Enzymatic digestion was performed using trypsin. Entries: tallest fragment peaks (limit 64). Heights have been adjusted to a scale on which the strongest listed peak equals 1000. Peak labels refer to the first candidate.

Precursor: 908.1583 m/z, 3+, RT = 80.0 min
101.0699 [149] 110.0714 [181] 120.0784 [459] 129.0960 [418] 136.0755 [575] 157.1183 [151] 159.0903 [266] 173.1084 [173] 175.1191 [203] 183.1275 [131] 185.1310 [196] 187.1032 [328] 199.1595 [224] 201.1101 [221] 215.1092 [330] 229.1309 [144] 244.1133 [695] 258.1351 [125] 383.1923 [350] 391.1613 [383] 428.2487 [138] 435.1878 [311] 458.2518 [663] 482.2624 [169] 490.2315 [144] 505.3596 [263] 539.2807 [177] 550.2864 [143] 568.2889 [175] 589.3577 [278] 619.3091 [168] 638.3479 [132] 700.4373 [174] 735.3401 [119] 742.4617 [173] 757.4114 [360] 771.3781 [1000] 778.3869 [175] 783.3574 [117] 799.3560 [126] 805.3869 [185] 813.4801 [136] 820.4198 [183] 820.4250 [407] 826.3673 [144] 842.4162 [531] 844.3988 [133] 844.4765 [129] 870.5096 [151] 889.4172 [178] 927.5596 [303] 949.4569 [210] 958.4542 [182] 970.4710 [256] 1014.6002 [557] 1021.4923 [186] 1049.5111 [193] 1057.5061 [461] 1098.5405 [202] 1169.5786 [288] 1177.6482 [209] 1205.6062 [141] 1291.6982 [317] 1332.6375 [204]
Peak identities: 136.0755 immonium Y, 175.1191 y1, 185.1310 b2, 428.2487 b5, 700.4373 y6, 927.5596 y9, 1014.6002 y10, 1177.6482 y11, 1205.6062 b13, 1291.6982 y12
Proposed peptide: ALATAITSTSSNSLLNYSGGLAIDLIR (confidence 90%)
Mass error: -0.7 ppm
Explained intensity: 17%